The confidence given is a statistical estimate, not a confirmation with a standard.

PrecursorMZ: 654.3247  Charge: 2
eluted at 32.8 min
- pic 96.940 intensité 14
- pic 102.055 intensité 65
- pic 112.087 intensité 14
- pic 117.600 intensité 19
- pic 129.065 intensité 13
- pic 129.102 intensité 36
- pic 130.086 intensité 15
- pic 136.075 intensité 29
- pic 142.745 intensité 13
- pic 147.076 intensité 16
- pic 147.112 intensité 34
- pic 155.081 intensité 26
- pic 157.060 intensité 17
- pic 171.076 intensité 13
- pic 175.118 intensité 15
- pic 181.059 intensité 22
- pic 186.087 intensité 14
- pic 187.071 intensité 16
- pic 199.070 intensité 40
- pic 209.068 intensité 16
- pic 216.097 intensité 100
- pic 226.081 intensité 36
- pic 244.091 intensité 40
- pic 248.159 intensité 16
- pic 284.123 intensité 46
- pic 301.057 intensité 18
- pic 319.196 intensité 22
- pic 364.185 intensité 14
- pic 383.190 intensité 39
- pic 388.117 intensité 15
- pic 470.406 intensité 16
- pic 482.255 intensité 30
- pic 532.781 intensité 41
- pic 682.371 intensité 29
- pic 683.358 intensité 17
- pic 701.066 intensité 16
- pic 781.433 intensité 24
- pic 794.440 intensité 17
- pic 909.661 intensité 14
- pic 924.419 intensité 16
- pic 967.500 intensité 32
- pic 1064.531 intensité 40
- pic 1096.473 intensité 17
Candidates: {"NEPGEVTVYATK": "99%"}
Modifications: none
Chemical formula: C57H90N14O21
Precursor mass error: -4.3 ppm
Protein: Putative Cytochrome c biogenesis protein, ResB-like (NITMOv2_0705, A0A0K2G842)
Location: 167-178
Species: Nitrospira moscoviensis
Observed mass: 1306.635 Da
Order not fixed by the main ion series: N1-E2, G4-E5, T7-V8
Labelled peaks:
- pic 96.940 intensité 14 (unknown)
- pic 102.055 intensité 65 (E immonium)
- pic 112.087 intensité 14 (unknown)
- pic 117.600 intensité 19 (unknown)
- pic 129.065 intensité 13 (unknown)
- pic 129.102 intensité 36 (y1-H2O+)
- pic 130.086 intensité 15 (y1-NH3+)
- pic 136.075 intensité 29 (Y immonium)
- pic 142.745 intensité 13 (unknown)
- pic 147.076 intensité 16 (unknown)
- pic 147.112 intensité 34 (y1+)
- pic 155.081 intensité 26 (int PG)
- pic 157.060 intensité 17 (unknown)
- pic 171.076 intensité 13 (unknown)
- pic 175.118 intensité 15 (unknown)
- pic 181.059 intensité 22 (unknown)
- pic 186.087 intensité 14 (unknown)
- pic 187.071 intensité 16 (int GE)
- pic 199.070 intensité 40 (unknown)
- pic 209.068 intensité 16 (unknown)
- pic 216.097 intensité 100 (a2+)
- pic 226.081 intensité 36 (b2-H2O+)
- pic 244.091 intensité 40 (b2+)
- pic 248.159 intensité 16 (y2+)
- pic 284.123 intensité 46 (int EPG)
- pic 301.057 intensité 18 (unknown)
- pic 319.196 intensité 22 (y3+)
- pic 364.185 intensité 14 (int TVY)
- pic 383.190 intensité 39 (int PGEV)
- pic 388.117 intensité 15 (unknown)
- pic 470.406 intensité 16 (unknown)
- pic 482.255 intensité 30 (y4+)
- pic 532.781 intensité 41 (y10++)
- pic 682.371 intensité 29 (y6+)
- pic 683.358 intensité 17 (unknown)
- pic 701.066 intensité 16 (unknown)
- pic 781.433 intensité 24 (y7+)
- pic 794.440 intensité 17 (unknown)
- pic 909.661 intensité 14 (unknown)
- pic 924.419 intensité 16 (unknown)
- pic 967.500 intensité 32 (y9+)
- pic 1064.531 intensité 40 (unknown)
- pic 1096.473 intensité 17 (unknown)

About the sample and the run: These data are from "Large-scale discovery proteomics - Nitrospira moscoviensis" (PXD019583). Sample origin: Nitrospira moscoviensis. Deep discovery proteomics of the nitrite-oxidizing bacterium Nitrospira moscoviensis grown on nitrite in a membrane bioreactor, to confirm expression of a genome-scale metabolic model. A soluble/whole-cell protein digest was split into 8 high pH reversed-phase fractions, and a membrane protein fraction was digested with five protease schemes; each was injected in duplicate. The sample: run type: fraction series; strain: M-1; genome: NZ_CP011801.1; material: cells; medium: NOB mineral salts medium with nitrite; setting: membrane bioreactor, steady state; extract: soluble protein fraction, high pH reversed-phase fractionated; fraction: high pH fraction 2. Proteolysis: trypsin. These spectra were measured on Q Exactive.